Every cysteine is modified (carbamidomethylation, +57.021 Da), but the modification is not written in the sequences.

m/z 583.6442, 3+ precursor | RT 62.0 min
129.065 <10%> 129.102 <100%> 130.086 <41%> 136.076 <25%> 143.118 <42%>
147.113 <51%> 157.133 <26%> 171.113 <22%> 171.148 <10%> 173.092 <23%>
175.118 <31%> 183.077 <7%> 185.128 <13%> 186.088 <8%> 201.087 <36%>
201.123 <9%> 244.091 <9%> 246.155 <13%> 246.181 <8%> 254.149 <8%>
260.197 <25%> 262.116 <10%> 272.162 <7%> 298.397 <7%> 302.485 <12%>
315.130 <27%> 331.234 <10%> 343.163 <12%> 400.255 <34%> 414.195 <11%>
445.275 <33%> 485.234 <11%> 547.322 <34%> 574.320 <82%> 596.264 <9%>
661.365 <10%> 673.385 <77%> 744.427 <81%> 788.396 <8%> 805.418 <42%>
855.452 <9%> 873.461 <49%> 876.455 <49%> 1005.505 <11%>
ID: KSALFNSGAEAVENAIK
Reliability: high, 99%
PTMs: none; Error: +0.2 ppm; Bond coverage: 12 of 16; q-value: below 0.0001; Neutral mass: 1747.911 Da; Residues the ladder does not order: K1-L4, S7-G8
Explained peaks:
129.065  GA internal
129.102  y_1-H2O
130.086  y_1-NH3
143.118  AV-CO internal
147.113  y_1
157.133  AL-CO internal
171.113  AV internal
173.092  AE-CO internal
183.077  AE-H2O internal
185.128  AL internal
186.088  NA internal
201.087  AE internal
244.091  EN internal
254.149  SAL-H2O internal
260.197  y_2
262.116  FN internal
272.162  SAL internal
315.130  ENA internal
331.234  y_3
343.163  VEN internal
400.255  b_4
414.195  AVEN internal
445.275  y_4
547.322  b_5
574.320  y_5
661.365  b_6
673.385  y_6
744.427  y_7
788.396  b_8-NH3
805.418  b_8
855.452  y_8-H2O
873.461  y_8
876.455  b_9
1005.505  b_10

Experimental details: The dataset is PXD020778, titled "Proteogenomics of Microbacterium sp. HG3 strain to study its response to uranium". Species: Microbacterium sp. Recorded for this sample: strain: HG3. Digestion: trypsin. Instrument = Q Exactive HF.